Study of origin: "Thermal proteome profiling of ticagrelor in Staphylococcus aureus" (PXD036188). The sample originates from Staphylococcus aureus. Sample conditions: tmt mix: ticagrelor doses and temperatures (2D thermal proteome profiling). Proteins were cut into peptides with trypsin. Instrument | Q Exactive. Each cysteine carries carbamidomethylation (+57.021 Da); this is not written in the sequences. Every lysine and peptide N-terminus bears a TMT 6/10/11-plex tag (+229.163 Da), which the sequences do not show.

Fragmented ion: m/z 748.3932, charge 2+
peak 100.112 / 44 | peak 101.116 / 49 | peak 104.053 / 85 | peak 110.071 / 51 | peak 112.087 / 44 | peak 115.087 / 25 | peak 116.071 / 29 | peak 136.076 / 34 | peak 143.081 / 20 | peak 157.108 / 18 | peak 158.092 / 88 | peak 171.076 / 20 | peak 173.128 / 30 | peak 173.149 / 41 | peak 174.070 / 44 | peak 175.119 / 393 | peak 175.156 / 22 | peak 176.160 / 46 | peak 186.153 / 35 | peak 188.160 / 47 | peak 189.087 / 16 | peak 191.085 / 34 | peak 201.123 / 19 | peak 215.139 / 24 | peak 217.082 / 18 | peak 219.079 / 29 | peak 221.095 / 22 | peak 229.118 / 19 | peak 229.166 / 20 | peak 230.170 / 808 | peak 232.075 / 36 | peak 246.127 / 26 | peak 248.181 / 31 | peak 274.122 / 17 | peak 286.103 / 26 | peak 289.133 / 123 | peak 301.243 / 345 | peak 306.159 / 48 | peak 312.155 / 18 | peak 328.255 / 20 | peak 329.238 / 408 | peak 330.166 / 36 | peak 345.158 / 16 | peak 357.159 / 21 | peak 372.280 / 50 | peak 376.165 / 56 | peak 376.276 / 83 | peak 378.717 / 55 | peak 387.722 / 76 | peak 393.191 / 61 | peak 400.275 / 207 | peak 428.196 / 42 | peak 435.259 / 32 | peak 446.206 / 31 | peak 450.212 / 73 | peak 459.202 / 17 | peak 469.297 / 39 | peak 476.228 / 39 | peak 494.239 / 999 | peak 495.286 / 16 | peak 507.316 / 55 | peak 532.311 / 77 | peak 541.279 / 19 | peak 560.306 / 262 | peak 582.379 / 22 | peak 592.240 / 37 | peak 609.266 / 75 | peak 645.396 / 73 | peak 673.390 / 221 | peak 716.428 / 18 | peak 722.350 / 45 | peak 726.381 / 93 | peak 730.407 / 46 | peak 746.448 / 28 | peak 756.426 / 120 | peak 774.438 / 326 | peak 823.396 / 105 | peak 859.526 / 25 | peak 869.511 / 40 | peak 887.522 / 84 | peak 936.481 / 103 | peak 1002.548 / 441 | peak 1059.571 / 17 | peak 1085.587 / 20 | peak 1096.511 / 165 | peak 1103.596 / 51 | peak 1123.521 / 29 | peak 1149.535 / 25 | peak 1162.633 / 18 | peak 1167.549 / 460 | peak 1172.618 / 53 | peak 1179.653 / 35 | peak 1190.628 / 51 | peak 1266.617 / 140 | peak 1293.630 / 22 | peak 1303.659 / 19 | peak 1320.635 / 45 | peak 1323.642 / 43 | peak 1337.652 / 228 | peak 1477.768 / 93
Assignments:
- 104.053: immonium M
- 112.087: immonium R-NH3
- 157.108: y1-H2O
- 158.092: y1-NH3
- 171.076: int. TS-H2O
- 175.119: y1
- 189.087: int. TS
- 191.085: int. SM-CO
- 201.123: int. ID-CO
- 215.139: int. LT
- 217.082: int. DT
- 219.079: int. SM
- 229.118: int. ID
- 230.170: intact tag
- 232.075: int. AC
- 246.127: int. CL-CO
- 274.122: int. CL
- 289.133: y2-NH3
- 301.243: a1
- 306.159: y2
- 312.155: int. TID-H2O
- 329.238: b1
- 330.166: int. TID
- 345.158: int. ACL
- 372.280: a2
- 376.165: y3-NH3
- 393.191: y3
- 400.275: b2
- 446.206: int. ACLT
- 476.228: y4-H2O
- 494.239: y4
- 532.311: a3
- 560.306: b3
- 592.240: y5-NH3
- 609.266: y5
- 645.396: a4
- 673.390: b4
- 722.350: y6
- 746.448: a5
- 756.426: b5-H2O
- 774.438: b5
- 823.396: y7
- 859.526: a6
- 869.511: b6-H2O
- 887.522: b6
- 936.481: y8
- 1002.548: b7
- 1085.587: b8-H2O
- 1096.511: y9
- 1103.596: b8
- 1149.535: y10-H2O
- 1162.633: a9
- 1167.549: y10
- 1172.618: b9-H2O
- 1190.628: b9
- 1303.659: b10-H2O
Top candidate: VACLTIDTSMR
Confidence: high
Elemental formula: C59[13C]4H111N16[15N]O20S2 | Theoretical neutral mass: 1494.7737 Da | Backbone bonds with an ion: 10 of 10 | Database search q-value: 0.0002 | Neutral mass: 1494.772 Da | Stretches of unproven order: none